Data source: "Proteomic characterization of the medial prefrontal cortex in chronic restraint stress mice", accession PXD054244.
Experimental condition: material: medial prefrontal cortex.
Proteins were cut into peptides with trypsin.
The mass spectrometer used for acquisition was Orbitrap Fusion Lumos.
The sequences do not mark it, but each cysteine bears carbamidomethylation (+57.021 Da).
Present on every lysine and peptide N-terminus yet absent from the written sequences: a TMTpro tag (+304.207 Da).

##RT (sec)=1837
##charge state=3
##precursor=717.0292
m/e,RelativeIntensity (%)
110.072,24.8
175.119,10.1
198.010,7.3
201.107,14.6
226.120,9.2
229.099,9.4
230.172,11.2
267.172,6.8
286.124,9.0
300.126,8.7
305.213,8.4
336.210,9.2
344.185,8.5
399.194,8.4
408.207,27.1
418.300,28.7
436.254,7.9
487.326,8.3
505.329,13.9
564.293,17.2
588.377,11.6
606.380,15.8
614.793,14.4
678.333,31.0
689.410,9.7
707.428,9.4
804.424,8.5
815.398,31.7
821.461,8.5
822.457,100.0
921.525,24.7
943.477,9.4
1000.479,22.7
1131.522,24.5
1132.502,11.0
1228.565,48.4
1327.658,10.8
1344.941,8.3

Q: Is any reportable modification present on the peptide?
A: No modification to report.

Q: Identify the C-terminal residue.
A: Arginine, R.

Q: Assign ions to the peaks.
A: 110.072 immonium H; 175.119 y1; 201.107 internal PM-28; 229.099 internal PM; 286.124 internal PMG; 305.213 cleaved tag; 418.300 b1; 487.326 b2-18; 505.329 b2; 564.293 y4; 588.377 b3-18; 606.380 b3; 614.793 y10^2+; 678.333 y5; 689.410 b4-18; 707.428 b4; 815.398 y6; 822.457 b5; 921.525 b6; 1000.479 y8; 1131.522 y9; 1228.565 y10; 1327.658 y11

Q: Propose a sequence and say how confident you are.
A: ISTTDVPMGQHNFQNR
Certainty: probable